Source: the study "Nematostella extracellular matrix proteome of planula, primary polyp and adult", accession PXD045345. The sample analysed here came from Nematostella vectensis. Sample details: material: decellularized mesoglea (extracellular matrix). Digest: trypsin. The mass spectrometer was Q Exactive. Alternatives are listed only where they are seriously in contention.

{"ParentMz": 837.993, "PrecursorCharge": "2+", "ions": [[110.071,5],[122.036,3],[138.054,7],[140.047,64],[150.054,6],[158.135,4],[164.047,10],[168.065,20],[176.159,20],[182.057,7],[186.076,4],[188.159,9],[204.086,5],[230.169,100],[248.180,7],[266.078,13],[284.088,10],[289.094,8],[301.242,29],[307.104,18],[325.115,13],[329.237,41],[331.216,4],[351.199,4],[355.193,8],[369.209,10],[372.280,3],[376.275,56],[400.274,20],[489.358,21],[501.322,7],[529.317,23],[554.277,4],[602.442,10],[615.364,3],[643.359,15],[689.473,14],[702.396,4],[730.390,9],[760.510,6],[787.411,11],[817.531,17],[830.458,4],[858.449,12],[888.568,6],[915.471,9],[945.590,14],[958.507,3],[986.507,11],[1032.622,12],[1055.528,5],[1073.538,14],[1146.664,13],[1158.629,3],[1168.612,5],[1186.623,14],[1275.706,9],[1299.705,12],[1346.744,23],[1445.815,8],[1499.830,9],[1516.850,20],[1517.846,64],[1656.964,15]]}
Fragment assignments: 230.169: tag ion, 376.275: y1, 329.237: b1, 301.242: a1, 529.317: b3, 1346.744: y12, 489.358: y2, 400.274: b2, 817.531: y6, 643.359: b4, 689.473: y4, 945.590: y8, 1186.623: b11, 1073.538: b10, 1146.664: y10, 858.449: b7, 1299.705: b12, 1032.622: y9, 986.507: b9, 787.411: b6, 602.442: y3, 915.471: b8, 730.390: b5, 1275.706: y11, 501.322: a3, 760.510: y5, 888.568: y7, 1055.528: b10-H2O, 1168.612: b11-H2O, 830.458: a7, 702.396: a5, 372.280: a2, 1158.629: a11, 958.507: a9, 615.364: a4
Peptide matches: {"(+229.16)-VAENSGAGASLLK(+229.16)": "firm"}
Chemical formula: C67[13C]8H129N17[15N]2O23 | Intensity explained: 60% | Bonds covered: 12 of 12